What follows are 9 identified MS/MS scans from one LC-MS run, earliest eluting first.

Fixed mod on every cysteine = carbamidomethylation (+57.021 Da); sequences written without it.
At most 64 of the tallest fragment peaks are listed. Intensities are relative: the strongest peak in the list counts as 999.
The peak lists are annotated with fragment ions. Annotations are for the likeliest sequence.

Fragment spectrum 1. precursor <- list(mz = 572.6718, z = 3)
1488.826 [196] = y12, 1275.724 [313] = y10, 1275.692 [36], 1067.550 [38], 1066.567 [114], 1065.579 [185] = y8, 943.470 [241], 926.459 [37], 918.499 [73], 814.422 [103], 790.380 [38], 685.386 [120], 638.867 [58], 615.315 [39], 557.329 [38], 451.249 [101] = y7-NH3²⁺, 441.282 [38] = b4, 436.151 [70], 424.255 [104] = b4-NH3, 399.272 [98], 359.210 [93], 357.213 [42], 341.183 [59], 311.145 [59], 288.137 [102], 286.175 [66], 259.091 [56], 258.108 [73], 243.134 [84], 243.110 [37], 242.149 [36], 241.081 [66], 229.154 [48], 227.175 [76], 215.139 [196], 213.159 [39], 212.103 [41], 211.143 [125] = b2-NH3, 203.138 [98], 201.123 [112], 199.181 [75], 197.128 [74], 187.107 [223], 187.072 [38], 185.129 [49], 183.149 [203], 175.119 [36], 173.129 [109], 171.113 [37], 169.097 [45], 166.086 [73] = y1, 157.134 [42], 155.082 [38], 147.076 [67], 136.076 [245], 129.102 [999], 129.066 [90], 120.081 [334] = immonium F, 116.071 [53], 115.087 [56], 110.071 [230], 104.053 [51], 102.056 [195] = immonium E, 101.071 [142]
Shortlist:
1. KVVNPLFEKRPKNF, probability 0.90
Precursor mass error: +3.1 ppm

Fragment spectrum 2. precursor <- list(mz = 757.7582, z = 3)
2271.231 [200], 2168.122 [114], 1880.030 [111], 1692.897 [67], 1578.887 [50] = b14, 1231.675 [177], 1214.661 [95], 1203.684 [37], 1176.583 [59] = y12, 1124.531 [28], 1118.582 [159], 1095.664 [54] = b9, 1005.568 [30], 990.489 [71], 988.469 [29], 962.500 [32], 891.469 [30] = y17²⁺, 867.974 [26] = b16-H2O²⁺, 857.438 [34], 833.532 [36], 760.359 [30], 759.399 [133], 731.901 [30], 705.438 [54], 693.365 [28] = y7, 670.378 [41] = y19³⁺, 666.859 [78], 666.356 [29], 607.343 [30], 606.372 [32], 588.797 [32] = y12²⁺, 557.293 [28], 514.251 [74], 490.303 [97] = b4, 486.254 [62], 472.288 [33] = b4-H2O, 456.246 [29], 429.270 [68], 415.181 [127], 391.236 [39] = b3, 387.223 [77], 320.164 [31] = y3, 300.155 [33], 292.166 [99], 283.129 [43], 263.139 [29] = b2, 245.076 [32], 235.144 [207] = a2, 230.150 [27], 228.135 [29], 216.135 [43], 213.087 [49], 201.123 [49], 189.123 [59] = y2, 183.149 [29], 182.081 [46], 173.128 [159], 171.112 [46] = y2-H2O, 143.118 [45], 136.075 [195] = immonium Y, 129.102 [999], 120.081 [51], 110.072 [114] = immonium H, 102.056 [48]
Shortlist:
1. VYKVLKQVHPDTGISSKAMGI, probability 0.90
Precursor mass error: +3.1 ppm

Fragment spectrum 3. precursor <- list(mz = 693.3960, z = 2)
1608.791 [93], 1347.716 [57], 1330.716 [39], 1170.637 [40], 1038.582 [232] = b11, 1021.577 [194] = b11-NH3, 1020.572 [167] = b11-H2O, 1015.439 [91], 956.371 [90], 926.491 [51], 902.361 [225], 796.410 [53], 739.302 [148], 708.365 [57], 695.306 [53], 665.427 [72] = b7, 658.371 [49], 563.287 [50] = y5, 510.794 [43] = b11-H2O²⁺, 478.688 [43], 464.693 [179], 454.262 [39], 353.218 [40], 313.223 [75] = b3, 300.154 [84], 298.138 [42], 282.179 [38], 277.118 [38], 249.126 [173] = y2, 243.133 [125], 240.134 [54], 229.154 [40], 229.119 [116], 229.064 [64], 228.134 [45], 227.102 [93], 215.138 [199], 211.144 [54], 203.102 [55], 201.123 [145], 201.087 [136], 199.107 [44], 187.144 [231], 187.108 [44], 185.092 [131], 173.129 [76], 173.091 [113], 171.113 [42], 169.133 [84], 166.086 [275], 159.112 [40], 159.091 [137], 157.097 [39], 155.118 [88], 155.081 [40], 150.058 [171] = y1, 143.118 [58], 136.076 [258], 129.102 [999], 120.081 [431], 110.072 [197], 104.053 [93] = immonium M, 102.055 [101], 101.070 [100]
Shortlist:
1. KLAPALATGNTVVM, probability 0.90
Precursor mass error: +1.9 ppm

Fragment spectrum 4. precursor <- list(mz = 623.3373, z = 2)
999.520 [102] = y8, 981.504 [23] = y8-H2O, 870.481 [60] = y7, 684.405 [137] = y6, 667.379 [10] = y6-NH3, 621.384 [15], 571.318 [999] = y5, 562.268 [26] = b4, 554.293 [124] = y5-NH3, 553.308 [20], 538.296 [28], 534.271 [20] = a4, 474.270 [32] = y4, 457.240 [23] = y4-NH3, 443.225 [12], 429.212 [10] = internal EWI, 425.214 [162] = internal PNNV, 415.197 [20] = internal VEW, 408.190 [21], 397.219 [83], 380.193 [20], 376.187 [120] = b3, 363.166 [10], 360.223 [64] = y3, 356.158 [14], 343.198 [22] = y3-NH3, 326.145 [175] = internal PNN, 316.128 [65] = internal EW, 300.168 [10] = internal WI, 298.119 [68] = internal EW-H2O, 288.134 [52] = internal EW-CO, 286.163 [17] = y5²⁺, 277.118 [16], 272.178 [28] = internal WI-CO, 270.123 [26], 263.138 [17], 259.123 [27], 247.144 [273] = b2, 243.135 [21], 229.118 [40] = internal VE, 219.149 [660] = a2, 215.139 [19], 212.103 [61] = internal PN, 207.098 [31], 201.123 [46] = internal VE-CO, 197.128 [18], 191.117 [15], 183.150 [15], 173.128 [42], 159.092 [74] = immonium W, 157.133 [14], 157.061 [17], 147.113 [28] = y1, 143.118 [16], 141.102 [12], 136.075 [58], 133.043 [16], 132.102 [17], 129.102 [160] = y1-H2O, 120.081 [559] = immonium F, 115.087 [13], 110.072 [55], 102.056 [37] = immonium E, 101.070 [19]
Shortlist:
1. FVEWIPNNVK, probability 0.98
Precursor mass error: +3.8 ppm

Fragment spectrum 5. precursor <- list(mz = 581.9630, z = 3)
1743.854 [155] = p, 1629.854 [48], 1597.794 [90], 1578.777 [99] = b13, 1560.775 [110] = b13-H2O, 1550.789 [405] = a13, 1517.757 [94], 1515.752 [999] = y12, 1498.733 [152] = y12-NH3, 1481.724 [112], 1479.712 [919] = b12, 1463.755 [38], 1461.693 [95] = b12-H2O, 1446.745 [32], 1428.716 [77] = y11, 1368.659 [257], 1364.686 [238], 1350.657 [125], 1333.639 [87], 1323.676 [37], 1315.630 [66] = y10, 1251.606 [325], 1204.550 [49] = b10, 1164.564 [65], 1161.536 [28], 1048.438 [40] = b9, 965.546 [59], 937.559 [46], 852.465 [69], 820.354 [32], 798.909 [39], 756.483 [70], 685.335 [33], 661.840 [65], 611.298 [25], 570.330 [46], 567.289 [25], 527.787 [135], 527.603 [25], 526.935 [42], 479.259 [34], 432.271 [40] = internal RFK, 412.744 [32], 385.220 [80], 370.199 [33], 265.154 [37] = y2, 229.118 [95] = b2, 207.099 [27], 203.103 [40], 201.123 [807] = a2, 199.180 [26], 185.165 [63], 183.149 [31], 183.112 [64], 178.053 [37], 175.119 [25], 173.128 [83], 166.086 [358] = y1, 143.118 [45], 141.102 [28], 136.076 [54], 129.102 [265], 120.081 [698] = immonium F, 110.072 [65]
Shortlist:
1. DLSIRCGMDRFKVF, probability 0.99
Precursor mass error: +4.3 ppm

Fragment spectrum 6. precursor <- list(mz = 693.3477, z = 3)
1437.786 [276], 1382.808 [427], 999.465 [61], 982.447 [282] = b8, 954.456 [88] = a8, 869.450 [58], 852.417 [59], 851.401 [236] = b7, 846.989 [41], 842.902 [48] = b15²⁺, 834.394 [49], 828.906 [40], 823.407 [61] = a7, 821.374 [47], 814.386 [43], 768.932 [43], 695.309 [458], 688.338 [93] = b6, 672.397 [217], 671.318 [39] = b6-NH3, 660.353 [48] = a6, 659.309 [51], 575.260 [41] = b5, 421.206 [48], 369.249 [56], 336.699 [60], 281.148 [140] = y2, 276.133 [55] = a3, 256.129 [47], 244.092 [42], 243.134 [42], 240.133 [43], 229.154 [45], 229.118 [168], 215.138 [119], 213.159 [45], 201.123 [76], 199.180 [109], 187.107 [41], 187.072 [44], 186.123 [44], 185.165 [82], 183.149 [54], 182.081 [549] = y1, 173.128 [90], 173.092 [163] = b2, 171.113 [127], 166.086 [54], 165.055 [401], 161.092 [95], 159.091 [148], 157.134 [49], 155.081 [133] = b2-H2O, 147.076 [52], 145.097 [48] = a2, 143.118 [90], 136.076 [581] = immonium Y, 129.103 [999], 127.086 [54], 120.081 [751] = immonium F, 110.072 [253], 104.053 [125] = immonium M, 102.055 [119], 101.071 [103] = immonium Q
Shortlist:
1. TAMRDLYMKNGQGFALVY, probability 0.90
Precursor mass error: +4.2 ppm

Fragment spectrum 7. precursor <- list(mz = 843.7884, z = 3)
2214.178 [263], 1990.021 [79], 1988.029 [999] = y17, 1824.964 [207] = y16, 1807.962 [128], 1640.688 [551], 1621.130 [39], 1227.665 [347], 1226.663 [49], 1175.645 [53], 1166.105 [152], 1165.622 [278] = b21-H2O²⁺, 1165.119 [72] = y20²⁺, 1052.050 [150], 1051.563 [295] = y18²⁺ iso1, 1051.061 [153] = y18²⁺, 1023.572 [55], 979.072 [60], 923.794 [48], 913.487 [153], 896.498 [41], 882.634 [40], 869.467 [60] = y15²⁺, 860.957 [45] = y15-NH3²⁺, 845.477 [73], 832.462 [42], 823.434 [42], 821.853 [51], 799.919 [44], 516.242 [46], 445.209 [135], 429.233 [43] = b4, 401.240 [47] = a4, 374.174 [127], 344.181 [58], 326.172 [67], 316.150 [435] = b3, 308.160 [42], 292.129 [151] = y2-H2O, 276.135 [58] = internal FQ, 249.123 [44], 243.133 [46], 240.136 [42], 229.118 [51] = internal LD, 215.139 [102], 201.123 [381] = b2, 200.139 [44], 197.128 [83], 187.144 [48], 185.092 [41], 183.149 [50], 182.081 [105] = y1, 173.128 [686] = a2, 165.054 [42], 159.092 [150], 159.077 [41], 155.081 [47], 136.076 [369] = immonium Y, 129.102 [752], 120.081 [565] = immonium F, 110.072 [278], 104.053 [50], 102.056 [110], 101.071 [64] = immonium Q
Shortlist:
1. SLDILYSGSGILRRSNLNIFQY, probability 0.90
Precursor mass error: +1.8 ppm

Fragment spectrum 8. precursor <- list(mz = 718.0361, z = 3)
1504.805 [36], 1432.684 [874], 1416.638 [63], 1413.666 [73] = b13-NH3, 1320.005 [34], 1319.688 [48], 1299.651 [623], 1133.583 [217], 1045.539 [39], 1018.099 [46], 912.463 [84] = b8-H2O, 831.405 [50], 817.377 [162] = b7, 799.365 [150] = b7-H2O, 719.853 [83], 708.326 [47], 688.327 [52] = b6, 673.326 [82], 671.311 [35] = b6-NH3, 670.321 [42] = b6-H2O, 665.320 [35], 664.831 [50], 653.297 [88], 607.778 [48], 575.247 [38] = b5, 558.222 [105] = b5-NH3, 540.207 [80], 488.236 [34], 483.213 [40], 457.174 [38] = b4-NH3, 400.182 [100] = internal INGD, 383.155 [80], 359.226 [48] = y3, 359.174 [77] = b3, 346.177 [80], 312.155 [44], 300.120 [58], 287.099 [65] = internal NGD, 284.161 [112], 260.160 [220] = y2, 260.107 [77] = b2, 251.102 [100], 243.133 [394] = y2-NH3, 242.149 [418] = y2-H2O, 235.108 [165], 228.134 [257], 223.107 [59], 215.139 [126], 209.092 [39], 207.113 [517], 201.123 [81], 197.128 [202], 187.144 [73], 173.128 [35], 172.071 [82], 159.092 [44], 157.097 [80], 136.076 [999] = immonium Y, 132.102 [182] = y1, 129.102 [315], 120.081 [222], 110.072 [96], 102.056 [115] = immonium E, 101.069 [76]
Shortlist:
1. QMVDTLEINGDITLSYVQI, probability 0.90
Precursor mass error: +4.4 ppm

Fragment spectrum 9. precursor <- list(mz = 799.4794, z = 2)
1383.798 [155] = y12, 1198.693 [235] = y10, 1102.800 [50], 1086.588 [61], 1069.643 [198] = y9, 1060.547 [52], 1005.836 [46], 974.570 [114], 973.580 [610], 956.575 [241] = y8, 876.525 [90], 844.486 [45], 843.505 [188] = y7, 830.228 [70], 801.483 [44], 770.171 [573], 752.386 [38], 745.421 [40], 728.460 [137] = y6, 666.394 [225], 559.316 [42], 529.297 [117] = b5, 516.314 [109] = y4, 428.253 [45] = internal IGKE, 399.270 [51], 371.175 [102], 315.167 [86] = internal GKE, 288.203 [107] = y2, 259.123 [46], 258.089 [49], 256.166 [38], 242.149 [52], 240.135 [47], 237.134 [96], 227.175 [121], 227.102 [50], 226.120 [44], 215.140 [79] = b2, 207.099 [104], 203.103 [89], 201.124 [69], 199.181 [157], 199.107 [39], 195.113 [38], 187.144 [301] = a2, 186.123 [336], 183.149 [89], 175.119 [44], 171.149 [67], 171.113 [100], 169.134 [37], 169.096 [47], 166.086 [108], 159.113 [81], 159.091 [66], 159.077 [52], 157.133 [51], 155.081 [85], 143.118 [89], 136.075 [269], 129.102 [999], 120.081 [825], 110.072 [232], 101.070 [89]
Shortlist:
1. TIGKEIIDLVLDRI, probability 0.99
Precursor mass error: -0.5 ppm

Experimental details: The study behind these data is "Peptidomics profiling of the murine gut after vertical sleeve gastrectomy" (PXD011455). Sample species: Mus musculus. Sample conditions: extract: 80% acetonitrile supernatant, HLB solid phase extraction, reduced and alkylated peptides. These are peptides measured without any protease digest. Tandem mass spectra were obtained on Q Exactive.